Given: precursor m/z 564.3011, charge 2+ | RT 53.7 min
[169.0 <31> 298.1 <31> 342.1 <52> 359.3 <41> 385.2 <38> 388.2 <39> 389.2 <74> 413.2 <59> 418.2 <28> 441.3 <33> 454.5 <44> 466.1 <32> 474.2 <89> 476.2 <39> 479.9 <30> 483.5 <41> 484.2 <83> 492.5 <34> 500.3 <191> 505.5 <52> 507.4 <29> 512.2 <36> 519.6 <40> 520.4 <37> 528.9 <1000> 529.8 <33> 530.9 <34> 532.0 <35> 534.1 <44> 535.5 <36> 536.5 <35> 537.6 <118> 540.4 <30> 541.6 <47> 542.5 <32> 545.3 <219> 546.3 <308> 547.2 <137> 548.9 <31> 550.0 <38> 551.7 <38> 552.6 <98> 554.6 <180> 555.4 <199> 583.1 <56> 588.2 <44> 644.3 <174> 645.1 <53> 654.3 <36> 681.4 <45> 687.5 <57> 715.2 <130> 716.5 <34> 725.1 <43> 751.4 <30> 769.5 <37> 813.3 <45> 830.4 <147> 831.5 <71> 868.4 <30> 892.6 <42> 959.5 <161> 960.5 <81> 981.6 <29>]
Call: APEDAVADVLK
Probability: 0.99
Modified residues: none | Calculated mass: 1126.5870 Da | Bonds covered: 10 of 10 | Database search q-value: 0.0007 | Observed mass: 1126.588 Da
Fragment matches:
* 169.0 = b2
* 298.1 = b3
* 359.3 = y3
* 385.2 = a4
* 413.2 = b4
* 466.1 = b5-H2O
* 474.2 = y4
* 484.2 = b5
* 528.9 = y10++
* 545.3 = y5
* 555.4 = precursor-H2O++
* 583.1 = b6
* 644.3 = y6
* 654.3 = b7
* 715.2 = y7
* 751.4 = b8-H2O
* 769.5 = b8
* 830.4 = y8
* 831.5 = y8 isotope
* 868.4 = b9
* 959.5 = y9
* 960.5 = y9 isotope
* 981.6 = b10

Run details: Peptides were generated by digestion with trypsin. Acquisition details: instrument LTQ Orbitrap Velos, fragmentation CID. The fragment scans are low resolution (about ±0.5 m/z).